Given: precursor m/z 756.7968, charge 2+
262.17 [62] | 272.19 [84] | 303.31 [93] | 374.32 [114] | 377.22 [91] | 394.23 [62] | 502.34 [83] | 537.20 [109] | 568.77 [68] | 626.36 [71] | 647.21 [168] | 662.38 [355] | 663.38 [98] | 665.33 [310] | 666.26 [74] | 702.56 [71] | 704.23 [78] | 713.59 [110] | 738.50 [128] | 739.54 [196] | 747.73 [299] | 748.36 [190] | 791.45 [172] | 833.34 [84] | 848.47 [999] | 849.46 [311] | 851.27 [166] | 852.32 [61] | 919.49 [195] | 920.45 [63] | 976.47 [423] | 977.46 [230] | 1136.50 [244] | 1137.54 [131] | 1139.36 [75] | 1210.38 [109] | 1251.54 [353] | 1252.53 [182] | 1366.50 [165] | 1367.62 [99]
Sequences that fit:
  SC(pam)DC(cam)GAGEC(cam)QAGVK (90%)
Modified residues: propionamide on C2, carbamidomethylation on C4 and carbamidomethylation on C9
Calculated mass: 1511.5803 Da
Mass error: -0.8 ppm
Measured neutral mass: 1511.579 Da
Marked peaks:
262.17: b2
303.31: y3
374.32: y4
377.22: b3
502.34: y5
537.20: b4
568.77: y11 2+
626.36: y12 2+
647.21: b6-H2O
662.38: y6
663.38: y6 13C
665.33: b6
666.26: b6 13C
704.23: b7-H2O
713.59: y13 2+
747.73: p-H2O 2+
791.45: y7
833.34: b8-H2O
848.47: y8
849.46: y8 13C
851.27: b8
852.32: b8 13C
919.49: y9
920.45: y9 13C
976.47: y10
977.46: y10 13C
1136.50: y11
1137.54: y11 13C
1139.36: b10
1210.38: b11
1251.54: y12
1252.53: y12 13C
1366.50: b13
1367.62: b13 13C

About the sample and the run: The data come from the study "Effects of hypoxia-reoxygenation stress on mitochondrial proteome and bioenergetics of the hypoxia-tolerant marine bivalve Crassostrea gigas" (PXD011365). Biological source: Magallana gigas. Conditions of this sample: material: gill mitochondria; extract: phosphoprotein-enriched mitochondrial proteins. Proteins were subjected to digestion with trypsin. Fragmentation technique: CID. Fragments were measured at unit resolution, so match them within 0.5 m/z.